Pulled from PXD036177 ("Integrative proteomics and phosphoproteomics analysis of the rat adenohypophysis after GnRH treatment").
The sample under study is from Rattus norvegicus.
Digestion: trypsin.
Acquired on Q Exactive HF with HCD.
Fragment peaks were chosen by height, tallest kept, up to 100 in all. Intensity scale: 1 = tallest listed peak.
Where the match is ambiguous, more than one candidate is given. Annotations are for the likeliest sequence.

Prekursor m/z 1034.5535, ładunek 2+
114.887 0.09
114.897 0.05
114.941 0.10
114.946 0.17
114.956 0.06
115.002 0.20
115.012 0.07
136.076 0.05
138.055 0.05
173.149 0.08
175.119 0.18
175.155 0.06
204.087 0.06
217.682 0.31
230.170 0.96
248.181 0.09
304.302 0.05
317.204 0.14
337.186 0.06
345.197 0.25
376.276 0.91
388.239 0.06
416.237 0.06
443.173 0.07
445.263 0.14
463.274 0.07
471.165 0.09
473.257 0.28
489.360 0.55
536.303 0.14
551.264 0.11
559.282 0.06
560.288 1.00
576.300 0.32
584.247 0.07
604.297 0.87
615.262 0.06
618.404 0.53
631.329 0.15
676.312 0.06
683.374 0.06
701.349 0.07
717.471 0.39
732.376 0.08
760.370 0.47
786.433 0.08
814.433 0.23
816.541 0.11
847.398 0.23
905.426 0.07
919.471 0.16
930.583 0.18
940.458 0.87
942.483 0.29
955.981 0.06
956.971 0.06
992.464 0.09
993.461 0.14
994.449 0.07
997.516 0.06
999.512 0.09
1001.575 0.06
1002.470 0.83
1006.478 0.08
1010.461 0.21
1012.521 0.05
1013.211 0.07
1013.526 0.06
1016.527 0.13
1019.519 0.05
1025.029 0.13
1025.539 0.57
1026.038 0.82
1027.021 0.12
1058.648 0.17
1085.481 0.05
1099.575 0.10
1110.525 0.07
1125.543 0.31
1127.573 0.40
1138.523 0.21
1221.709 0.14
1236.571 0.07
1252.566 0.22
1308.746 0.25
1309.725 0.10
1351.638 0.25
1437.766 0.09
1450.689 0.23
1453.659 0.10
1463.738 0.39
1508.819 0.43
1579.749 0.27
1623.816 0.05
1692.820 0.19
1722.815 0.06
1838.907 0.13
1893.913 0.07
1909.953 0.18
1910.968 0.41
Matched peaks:
* 376.276 = y1 +K[+229.1629]
* 489.360 = y2 +L
* 618.404 = y3 +E
* 717.471 = y4 +V
* 816.541 = y5 +V
* 930.583 = y6 +N
* 1058.648 = y7 +Q
* 1221.709 = y8 +Y
* 1308.746 = y9 +S
* 1437.766 = y10 +E
* 1508.819 = y11 +A
* 317.204 = b1 +[+229.1629]-S
* 445.263 = b2 +Q
* 560.288 = b3 +D
* 631.329 = b4 +A
* 760.370 = b5 +E
* 847.398 = b6 +S
* 1010.461 = b7 +Y
* 1138.523 = b8 +Q
* 1252.566 = b9 +N
* 1351.638 = b10 +V
* 1450.689 = b11 +V
* 1579.749 = b12 +E
* 1692.820 = b13 +L
* 992.464 = b7-H2O
* 732.376 = a5
* 1110.525 = a8
* 1025.539 = prec-H2O 2+
* 1026.038 = prec-NH3 2+
* 136.076 = imm Y
* 230.170 = cleaved tag
Hits:
- [+229.1629]-SQDAESYQNVVELK[+229.1629] - confident, 99%
Explained intensity: 49%; Cleavages seen: 13 of 13; Neutral mass: 2067.092 Da; Residues whose order the peaks leave open: none